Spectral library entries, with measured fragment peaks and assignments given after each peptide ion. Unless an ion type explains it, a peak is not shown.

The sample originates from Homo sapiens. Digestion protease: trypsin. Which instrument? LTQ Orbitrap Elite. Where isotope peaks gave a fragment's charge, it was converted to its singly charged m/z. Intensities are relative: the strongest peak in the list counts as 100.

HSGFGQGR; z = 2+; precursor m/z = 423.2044
110.071 (100) [imm(H)]
158.092 (4) [y1-NH3]
175.119 (11) [y1]
197.104 (5) [a2]
207.087 (2) [b2-H2O]
225.098 (23) [b2]
417.220 (3) [y4]
564.291 (4) [y5]
621.310 (39) [y6]
690.327 (6) [y7-H2O]
708.341 (67) [y7]
ID confidence: 99%

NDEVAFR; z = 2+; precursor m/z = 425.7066
120.081 (39) [imm(F)]
158.093 (9) [y1-NH3]
175.119 (35) [y1]
202.083 (14) [a2]
213.050 (12) [b2-NH3]
230.077 (40) [b2]
322.186 (17) [y2]
342.097 (9) [b3-NH3]
359.121 (17) [b3]
393.224 (100) [y3]
492.292 (69) [y4]
621.331 (59) [y5]
736.369 (50) [y6]
ID confidence: 99%